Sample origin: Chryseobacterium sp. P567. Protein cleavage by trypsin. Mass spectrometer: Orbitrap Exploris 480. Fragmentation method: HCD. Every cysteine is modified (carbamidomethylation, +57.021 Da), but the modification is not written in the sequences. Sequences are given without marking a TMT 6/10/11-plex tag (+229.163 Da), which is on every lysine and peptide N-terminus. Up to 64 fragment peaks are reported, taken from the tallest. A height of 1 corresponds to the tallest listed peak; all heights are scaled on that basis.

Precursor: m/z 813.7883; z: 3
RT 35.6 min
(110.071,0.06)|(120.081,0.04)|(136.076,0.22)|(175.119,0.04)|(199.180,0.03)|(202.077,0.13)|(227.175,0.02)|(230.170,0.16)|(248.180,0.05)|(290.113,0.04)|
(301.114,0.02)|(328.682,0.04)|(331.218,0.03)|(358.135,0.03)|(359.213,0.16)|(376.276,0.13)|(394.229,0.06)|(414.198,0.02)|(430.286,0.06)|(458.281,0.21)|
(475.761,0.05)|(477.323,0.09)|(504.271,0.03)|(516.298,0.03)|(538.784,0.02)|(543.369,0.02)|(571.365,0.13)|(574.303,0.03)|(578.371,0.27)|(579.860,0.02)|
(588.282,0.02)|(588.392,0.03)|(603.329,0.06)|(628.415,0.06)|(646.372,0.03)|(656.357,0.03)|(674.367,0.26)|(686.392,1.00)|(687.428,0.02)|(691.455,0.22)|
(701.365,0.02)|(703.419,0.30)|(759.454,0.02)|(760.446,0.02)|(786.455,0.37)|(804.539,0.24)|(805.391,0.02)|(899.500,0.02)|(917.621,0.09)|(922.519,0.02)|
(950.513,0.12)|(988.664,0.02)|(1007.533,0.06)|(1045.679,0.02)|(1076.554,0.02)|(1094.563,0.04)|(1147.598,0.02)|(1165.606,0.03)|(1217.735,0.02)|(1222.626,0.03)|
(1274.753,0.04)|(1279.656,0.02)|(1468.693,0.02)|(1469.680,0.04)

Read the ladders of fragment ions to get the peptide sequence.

Since the precursor at m/z 813.7883 has charge 3+, its neutral mass is 2438.343 Da.

Series: y; read from: C-terminus; start: water plus a proton (19.018):
y1 376.276: +357.258 = K(+229.16)
y2 477.323: +101.047 = T
y3 578.371: +101.048 = T
y4 691.455: +113.084 = L/I
y5 804.539: +113.084 = L/I
y6 917.621: +113.082 = L/I
y7 988.664: +71.043 = A
y8 1045.679: +57.015 = G
y10 1217.735: +172.056 = possibly D + G
y11 1274.753: +57.018 = G
From the end of the y ladder to the whole peptide (MH+): 1164.60 = an unassigned stretch

b series from the N-terminal end, starting value H+ (1.007):
b? 516.298: +515.291 = an unassigned stretch
b? 603.329: +87.031 = S
b? 674.367: +71.038 = A
b? 950.513: +276.146 = possibly L/I + Y
b? 1007.533: +57.020 = G
b? 1094.563: +87.030 = S
b? 1165.606: +71.043 = A
b? 1222.626: +57.020 = G
b? 1279.656: +57.030 = G

Between the cleavages of b 1279.656 and y 1045.679, by the precursor mass: 115.02 = a mass that would fit D

Reading, N- to C-terminus: <515.291>SA<276.146>GSAGG<115.02>GALLLTTK (unresolved stretches are given as masses). L is written for L/I.

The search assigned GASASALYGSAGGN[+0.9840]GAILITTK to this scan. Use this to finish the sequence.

[+229.1629]-GASA weighs 515.291, for the gap of 515.291.
LY weighs 276.147, for the gap of 276.146.
N[+0.9840] weighs 115.027, for the gap of 115.02.
Calculated mass 2438.342 Da; observed 2438.343 Da.

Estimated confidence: almost certain
Ions assigned:
ion	m/z
y1 +K	376.28
y2 +T	477.32
y3 +T	578.37
y4 +I	691.46
y5 +L	804.54
y6 +I	917.62
y7 +A	988.66
y8 +G	1045.68
y10 +GN[+0.9840]	1217.74
y11 +G	1274.75
b4	516.30
b5 +S	603.33
b6 +A	674.37
b8 +LY	950.51
b9 +G	1007.53
b10 +S	1094.56
b11 +A	1165.61
b12 +G	1222.63
b13 +G	1279.66
b6-H2O	656.36
b10-H2O	1076.55
b11-H2O	1147.60
a6	646.37
a8	922.52
int. AGGN[+0.9840]	301.11
Y immonium	136.08
cleaved tag	230.17